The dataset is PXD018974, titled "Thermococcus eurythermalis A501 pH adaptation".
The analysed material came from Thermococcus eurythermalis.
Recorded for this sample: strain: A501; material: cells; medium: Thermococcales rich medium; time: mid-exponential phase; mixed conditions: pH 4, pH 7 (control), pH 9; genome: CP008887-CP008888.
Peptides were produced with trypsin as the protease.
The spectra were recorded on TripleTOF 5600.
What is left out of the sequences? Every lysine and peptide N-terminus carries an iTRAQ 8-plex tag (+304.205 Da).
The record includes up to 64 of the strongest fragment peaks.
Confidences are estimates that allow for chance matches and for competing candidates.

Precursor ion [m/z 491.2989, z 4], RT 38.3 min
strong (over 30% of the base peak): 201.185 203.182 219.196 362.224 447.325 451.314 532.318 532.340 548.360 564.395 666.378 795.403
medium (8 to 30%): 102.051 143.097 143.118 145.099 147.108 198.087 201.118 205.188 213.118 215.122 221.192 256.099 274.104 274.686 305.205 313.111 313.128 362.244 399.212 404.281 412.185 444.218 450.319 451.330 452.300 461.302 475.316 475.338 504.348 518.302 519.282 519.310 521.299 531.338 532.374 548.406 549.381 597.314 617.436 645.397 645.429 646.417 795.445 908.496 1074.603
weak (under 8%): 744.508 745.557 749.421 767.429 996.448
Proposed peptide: GLGIVGTGDILNPK (0.99)
Chemical formula: C74[13C]14H152N22[15N]2O25 | Calculated monoisotopic mass: 1961.1771 Da | Precursor mass error: -5.4 ppm | Cleavages seen: 8 of 13 | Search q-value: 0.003 | Protein: Phosphotransferase (TEU_07155, A0A097QUG8) | Residues: 34-47 | Neutral mass: 1961.166 Da | Residues whose order the peaks leave open: G6-D9, I10-N12
Marked peaks: 274.104 is internal TGD | 274.686 is y2²⁺ | 362.244 is b1 | 447.325 is a2 | 451.314 is y1 | 475.316 is b2 | 504.348 is a3 | 531.338 is y2-NH3 | 532.340 is b3 | 548.360 is y2 | 645.397 is y3-NH3 | 645.429 is b4 | 744.508 is b5 | 1074.603 is b9